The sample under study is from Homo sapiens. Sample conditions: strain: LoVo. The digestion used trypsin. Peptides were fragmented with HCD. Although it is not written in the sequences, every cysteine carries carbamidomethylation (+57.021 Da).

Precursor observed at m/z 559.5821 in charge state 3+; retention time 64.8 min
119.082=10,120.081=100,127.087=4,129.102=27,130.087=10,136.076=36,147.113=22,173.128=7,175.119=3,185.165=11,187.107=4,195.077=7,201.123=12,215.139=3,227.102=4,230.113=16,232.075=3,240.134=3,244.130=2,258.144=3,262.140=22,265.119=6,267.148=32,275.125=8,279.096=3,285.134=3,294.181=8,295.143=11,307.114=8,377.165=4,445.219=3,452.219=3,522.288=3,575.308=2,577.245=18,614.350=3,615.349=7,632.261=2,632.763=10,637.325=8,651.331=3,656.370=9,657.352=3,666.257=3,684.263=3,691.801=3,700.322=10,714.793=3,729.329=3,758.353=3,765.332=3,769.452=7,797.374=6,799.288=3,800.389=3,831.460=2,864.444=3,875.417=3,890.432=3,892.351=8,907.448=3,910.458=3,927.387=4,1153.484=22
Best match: FFTQPEKDFCN[Deamidated]DK
Match confidence: 99%
Modified residues: deamidation on N11 | Precursor mass error: +3.4 ppm | Cleavages seen: 9 of 12 | Protein's organism: Homo sapiens | Order not fixed by the main ion series: T3-Q4, P5-E6, F9-C10
Fragment annotation:
- 147.113: y(1)
- 262.140: y(2)
- 377.165: y(3)
- 684.263: y(5)
- 799.288: y(6)
- 927.387: y(7)
- 1153.484: y(9)
- 577.245: y(9)++
- 691.801: y(11)++
- 765.332: y(12)++
- 295.143: b(2)
- 129.102: y(1)-H2O
- 130.087: y(1)-NH3
- 244.130: y(2)-H2O
- 666.257: y(5)-H2O
- 632.763: y(10)-NH3++
- 267.148: a(2)
- 227.102: int PE
- 230.113: int TQ
- 240.134: int EK-H2O
- 258.144: int EK
- 120.081: F immonium